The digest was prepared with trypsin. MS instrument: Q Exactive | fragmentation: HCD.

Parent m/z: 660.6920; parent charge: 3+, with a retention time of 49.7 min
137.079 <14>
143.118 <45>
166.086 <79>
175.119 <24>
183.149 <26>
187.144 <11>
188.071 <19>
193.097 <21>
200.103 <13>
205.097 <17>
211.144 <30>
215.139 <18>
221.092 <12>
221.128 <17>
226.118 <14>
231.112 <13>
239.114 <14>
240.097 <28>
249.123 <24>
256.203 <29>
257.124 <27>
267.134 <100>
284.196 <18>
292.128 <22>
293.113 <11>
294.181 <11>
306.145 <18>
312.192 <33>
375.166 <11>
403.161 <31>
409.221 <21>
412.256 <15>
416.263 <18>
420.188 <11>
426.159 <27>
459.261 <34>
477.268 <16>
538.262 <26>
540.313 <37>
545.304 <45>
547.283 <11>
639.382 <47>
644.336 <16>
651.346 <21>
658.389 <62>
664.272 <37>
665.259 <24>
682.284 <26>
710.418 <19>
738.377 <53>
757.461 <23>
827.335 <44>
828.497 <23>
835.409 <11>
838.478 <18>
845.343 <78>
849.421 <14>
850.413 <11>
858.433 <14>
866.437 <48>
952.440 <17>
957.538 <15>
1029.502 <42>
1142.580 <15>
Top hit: [Carbamidomethyl]-LLQQVAQIYQSIEFSR
Posterior probability: 70%
Other candidates: none close
Observed mass: 1979.054 Da
Ions assigned: {"175.119": "y1", "409.221": "y3", "538.262": "y4", "651.346": "y5", "738.377": "y6", "866.437": "y7", "1029.502": "y8", "1142.580": "y9", "284.196": "b2", "412.256": "b3", "540.313": "b4", "639.382": "b5", "710.418": "b6", "838.478": "b7", "143.118": "a1", "256.203": "a2"}